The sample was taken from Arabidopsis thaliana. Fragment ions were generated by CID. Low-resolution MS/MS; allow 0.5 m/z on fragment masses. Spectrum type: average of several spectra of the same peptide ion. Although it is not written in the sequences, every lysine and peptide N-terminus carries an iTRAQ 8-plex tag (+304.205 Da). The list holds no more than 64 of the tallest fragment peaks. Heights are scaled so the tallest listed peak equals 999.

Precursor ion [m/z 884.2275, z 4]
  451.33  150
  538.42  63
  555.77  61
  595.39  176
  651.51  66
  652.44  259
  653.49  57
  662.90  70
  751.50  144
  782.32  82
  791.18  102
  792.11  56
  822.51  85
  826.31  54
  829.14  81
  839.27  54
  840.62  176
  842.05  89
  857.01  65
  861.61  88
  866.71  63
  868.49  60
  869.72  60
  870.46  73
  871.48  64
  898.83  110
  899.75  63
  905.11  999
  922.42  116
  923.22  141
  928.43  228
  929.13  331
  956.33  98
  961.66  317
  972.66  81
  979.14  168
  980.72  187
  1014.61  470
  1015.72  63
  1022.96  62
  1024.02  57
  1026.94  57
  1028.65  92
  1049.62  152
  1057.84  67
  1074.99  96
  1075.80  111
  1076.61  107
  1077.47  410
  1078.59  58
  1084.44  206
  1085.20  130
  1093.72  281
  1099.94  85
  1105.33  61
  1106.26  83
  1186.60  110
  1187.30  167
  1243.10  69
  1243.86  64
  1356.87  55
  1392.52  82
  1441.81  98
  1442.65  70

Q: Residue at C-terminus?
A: Lysine, K.

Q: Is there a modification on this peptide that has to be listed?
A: No, none to report.

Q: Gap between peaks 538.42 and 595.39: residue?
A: The spacing comes out at 56.97. That corresponds to glycine (G), residue mass 57.02.

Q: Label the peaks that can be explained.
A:
451.33	y1 +K
538.42	y2 +S
595.39	y3 +G
652.44	y4 +G
751.50	y5 +V
822.51	y6 +A
1049.62	y8 +NL
922.42	b13²⁺
979.14	b14²⁺ +L
1014.61	b15²⁺ +A
1093.72	b17²⁺ +SA
1186.60	b18²⁺ +W
1243.10	b19²⁺ +L
1356.87	b21²⁺ +NL
1392.52	b22²⁺ +A
1441.81	b23²⁺ +V
653.49	y4+i

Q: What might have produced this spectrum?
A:
1. VMQQIDEDHTLTQLASAWLNLAVGGSK - very strong, 99%

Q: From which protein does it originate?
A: Coatomer subunit epsilon-1 (At1g30630, Q9SA78), residues 161 to 187 (shared; other genes: 1).

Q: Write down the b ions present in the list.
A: b13, b14, b15, b17, b18, b19, b21, b22 and b23.